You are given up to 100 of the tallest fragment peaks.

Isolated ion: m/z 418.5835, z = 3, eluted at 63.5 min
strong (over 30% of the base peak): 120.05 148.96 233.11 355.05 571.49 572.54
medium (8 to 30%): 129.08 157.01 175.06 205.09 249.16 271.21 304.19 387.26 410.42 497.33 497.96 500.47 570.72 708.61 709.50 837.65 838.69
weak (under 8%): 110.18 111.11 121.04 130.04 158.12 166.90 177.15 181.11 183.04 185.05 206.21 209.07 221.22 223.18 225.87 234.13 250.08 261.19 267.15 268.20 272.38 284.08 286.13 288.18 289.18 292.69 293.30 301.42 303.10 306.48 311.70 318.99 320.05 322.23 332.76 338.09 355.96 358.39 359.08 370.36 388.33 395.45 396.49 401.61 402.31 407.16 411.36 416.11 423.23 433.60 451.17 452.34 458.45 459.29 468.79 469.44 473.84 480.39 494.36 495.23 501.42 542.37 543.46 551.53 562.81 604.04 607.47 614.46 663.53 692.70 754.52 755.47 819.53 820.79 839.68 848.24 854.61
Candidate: IFGVEHALVLR
Estimated probability: 99%
Cleavages seen: 8 of 10
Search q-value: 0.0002
Measured neutral mass: 1252.729 Da
Order taken from the database: G3-V4, V9-L10
Peak annotations: y1 = 175.06 | y3 = 387.26 | y4 = 500.47 | y5 = 571.49 | y6 = 708.61 | y6^2+ = 355.05 | y7 = 837.65 | y9^2+ = 497.33 | y10^2+ = 570.72 | b2 = 261.19 | b7 = 754.52 | y2-NH3 = 271.21 | y7-H2O^2+ = 410.42 | a2 = 233.11 | immonium H = 110.18 | immonium F = 120.05 | y3 iso1 = 388.33 | y4 iso1 = 501.42

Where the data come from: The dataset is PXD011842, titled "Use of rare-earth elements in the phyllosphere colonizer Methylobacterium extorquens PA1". The sample was obtained from Methylorubrum extorquens PA1. Conditions of this sample: strain: PA1; material: bacterial cells. The peptides result from digestion with trypsin. MS2 spectra: HCD, acquired on Orbitrap Fusion. MS2 resolution: low (0.5 m/z tolerance).